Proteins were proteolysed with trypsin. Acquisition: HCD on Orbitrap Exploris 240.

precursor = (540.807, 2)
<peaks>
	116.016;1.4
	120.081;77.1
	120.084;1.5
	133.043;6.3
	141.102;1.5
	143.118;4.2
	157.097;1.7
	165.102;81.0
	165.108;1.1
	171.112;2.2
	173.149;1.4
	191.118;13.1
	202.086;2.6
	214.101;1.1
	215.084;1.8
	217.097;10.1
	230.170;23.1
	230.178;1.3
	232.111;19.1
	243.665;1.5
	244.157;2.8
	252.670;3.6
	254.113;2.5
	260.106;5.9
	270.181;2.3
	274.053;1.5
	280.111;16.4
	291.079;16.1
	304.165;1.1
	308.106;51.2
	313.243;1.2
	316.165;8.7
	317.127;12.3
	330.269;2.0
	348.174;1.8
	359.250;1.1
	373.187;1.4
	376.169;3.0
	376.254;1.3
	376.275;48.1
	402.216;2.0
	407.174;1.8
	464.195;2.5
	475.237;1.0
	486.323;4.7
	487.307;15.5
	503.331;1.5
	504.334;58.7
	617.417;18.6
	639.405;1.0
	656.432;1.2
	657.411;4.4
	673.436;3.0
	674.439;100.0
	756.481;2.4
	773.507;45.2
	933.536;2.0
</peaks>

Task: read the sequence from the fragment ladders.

The precursor appears at m/z 540.807 with charge 2+; its neutral mass is 1079.599 Da.

y ladder from the C-terminus, baseline water + proton = 19.018:
y1 376.275: +357.257 = K(+229.16)
y2 504.334: +128.059 = Q
y3 617.417: +113.083 = L/I
y4 674.439: +57.022 = G
y5 773.507: +99.068 = V
y6 933.536: +160.029 = C(+57.02)
How far from the last y ion to MH+? 147.07 = F

For the b series, read from the N-terminus and start from a proton (1.007):
b2 308.106: +307.099 = possibly C(+57.02) + F
b3 407.174: +99.068 = V
b4 464.195: +57.021 = G
Delta (MH+ - H2O - last b): 598.40 = a gap, not read here

The matching peptide is FC(+57.02)VGLQK(+229.16); 1079.600 Da is its calculated mass. Note that the steps do not separate L from I.

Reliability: 0.99
Interpreted peaks: 120.081: immonium F, 133.043: immonium C(cam), 143.118: int(GL-CO), 157.097: int(VG), 171.112: int(GL), 230.170: intact tag, 232.111: int(C(+57.02)V-CO), 260.106: int(C(+57.02)V), 270.181: int(VGL), 280.111: a_2, 308.106: b_2, 317.127: int(C(+57.02)VG), 359.250: y_1-NH3, 376.275: y_1, 407.174: b_3, 464.195: b_4, 486.323: y_2-H2O, 487.307: y_2-NH3, 504.334: y_2, 617.417: y_3, 656.432: y_4-H2O, 657.411: y_4-NH3, 674.439: y_4, 756.481: y_5-NH3, 773.507: y_5, 933.536: y_6